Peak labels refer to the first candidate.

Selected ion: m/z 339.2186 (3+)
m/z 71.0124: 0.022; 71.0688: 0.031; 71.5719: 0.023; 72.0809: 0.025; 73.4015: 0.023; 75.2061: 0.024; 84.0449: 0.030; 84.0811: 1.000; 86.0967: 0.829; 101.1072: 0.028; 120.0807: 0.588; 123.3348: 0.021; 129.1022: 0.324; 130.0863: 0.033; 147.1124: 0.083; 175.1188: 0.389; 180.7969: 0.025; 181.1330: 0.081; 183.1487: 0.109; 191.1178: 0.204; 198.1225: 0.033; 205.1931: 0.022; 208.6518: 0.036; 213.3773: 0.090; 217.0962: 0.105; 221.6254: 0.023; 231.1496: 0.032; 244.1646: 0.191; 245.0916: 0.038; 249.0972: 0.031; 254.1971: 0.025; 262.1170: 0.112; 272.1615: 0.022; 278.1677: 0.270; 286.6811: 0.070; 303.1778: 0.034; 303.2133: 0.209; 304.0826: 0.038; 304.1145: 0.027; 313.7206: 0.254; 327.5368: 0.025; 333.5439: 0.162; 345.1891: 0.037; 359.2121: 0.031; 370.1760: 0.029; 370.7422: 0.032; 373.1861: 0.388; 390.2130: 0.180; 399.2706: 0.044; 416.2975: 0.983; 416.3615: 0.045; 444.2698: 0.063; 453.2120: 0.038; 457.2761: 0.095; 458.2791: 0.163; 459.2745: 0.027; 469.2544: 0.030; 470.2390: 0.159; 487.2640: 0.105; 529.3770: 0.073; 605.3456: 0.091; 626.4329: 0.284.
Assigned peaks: 175.1188 -> y1 +R; 303.2133 -> y2 +K; 416.2975 -> y3 +I; 208.6518 -> y3++; 529.3770 -> y4 +L; 626.4329 -> y5 +P; 313.7206 -> y5++; 370.7422 -> y6++ +N; 390.2130 -> b3 +KFN; 487.2640 -> b4 +P; 399.2706 -> y3-NH3; 373.1861 -> b3-NH3; 469.2544 -> b4-H2O; 470.2390 -> b4-NH3; 101.1072 -> a1; 333.5439 -> parent-NH3+++; 262.1170 -> internal FN; 84.0811 -> Imm-K-NH3; 86.0967 -> Imm-L/I; 120.0807 -> Imm-F
Top hit: KFNPLIKR [55%]; alternatively KFNPILKR [20%]; alternatively KFNPIIKR [20%]
Mass alone cannot separate the I and L versions.
Observed mass: 1014.634 Da

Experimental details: Taxonomy: Maribacter sp. MAR_2009_72. Sample conditions: strain: MAR_2009_72 (DSM 29384); material: cells; medium: HaHa_100V with 0.3 g/L casamino acids; treatment: galactose; dose: 2 g/L; time: harvest at OD600 0.25. The peptides come from proteins digested with trypsin. The instrument was Q Exactive HF, and the fragmentation method was HCD.